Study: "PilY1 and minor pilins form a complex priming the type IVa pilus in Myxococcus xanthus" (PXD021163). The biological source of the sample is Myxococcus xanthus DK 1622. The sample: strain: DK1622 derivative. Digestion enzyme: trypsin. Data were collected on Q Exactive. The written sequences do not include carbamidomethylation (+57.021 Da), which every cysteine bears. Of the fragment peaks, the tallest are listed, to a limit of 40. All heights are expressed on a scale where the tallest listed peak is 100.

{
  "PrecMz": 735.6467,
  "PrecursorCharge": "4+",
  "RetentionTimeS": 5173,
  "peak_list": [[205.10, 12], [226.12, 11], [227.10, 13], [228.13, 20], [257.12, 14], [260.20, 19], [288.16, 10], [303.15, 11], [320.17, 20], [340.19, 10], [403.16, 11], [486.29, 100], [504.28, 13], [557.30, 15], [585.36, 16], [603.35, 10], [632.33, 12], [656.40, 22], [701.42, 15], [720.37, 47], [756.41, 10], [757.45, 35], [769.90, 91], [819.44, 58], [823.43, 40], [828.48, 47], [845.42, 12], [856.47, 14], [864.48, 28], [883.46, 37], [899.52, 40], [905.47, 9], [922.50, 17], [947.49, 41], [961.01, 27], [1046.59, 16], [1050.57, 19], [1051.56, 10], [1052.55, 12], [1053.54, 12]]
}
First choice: YRPGEGGKPPIDTAVVQQFAATAVPELK
Match probability: 99%
Next best: n/a
Molecular formula: C133H211N35O40 | Monoisotopic mass: 2938.5553 Da | Precursor error: +0.8 ppm | Protein: Type III secretion apparatus lipoprotein, YscJ/HrcJ family (MXAN_2439, Q1D9L4) | Protein positions: 159-186 | Precursor neutral mass: 2938.558 Da | Stretches of unproven order: Y1-R2, P3-K8, P9-A14, P25-E26, L27-K28
Marked peaks:
m/z 227.10: internal-PE
m/z 228.13: internal-VQ
m/z 257.12: internal-QQ
m/z 260.20: y2
m/z 303.15: b2-NH3
m/z 320.17: b2
m/z 340.19: internal-PEL
m/z 486.29: y4
m/z 585.36: y5
m/z 656.40: y6
m/z 720.37: b14++
m/z 757.45: y7
m/z 769.90: b15++
m/z 819.44: b16++
m/z 828.48: y8
m/z 845.42: b8
m/z 883.46: b17++
m/z 899.52: y9
m/z 947.49: b18++
m/z 1046.59: y10